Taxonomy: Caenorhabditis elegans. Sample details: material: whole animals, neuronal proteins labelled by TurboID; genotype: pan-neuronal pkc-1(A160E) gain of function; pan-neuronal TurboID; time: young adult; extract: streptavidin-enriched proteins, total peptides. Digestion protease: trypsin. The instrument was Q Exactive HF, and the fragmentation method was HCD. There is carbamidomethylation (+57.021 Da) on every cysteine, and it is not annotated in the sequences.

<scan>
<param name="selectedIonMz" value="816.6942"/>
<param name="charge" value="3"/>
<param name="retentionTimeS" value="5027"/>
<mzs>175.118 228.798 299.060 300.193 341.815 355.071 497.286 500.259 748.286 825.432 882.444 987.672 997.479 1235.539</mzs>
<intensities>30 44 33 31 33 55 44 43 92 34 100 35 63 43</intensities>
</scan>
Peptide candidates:
  SSAHSDYPISDQYDGPLDSTHR, 0.90
PTMs: none | Formula: C103H150N30O40 | Mass error: -0.7 ppm | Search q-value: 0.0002 | Protein: 63 kDa sperm flagellar membrane protein (CELE_ZC247.1, G5EBP5) | Protein's organism: Caenorhabditis elegans
Labelled peaks: 882.444 [y8] | 748.286 [b7] | 997.479 [y9] | 500.259 [y4] | 825.432 [y7] | 175.118 [y1]